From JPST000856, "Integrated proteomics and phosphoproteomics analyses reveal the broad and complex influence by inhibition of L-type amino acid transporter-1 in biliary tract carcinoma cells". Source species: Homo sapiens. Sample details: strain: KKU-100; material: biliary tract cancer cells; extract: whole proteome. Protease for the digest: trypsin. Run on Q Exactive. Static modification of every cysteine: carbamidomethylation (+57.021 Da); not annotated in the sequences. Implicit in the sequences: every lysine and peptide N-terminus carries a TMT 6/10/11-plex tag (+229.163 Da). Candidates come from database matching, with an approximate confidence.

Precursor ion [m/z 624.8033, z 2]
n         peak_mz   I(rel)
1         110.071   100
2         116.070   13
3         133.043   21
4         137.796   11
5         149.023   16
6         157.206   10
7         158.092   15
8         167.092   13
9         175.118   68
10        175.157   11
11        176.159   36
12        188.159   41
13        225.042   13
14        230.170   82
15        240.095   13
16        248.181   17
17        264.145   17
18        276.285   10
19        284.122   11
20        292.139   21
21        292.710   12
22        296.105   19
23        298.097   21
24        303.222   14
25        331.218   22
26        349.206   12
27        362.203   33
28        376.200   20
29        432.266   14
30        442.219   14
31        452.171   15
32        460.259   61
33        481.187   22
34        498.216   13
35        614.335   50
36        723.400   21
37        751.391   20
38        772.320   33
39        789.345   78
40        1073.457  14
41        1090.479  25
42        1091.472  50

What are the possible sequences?
TEPGHCYR
Estimated confidence: 95%

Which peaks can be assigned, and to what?
| m/z | ion |
|---|---|
| 110.071 | immonium H |
| 133.043 | immonium C(cam) |
| 158.092 | y1-NH3 |
| 175.118 | y1 |
| 230.170 | cleaved tag |
| 284.122 | internal EPG |
| 292.139 | internal PGH |
| 298.097 | internal HC |
| 303.222 | a1 |
| 331.218 | b1 |
| 376.200 | b5^2 |
| 432.266 | a2 |
| 452.171 | internal PGHC |
| 460.259 | b2 |
| 481.187 | y3-NH3 |
| 498.216 | y3 |
| 614.335 | b4 |
| 723.400 | a5 |
| 751.391 | b5 |
| 772.320 | y6-NH3 |
| 789.345 | y6 |

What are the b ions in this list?
b1, b2, b4 and b5.

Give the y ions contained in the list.
y1, y3 and y6.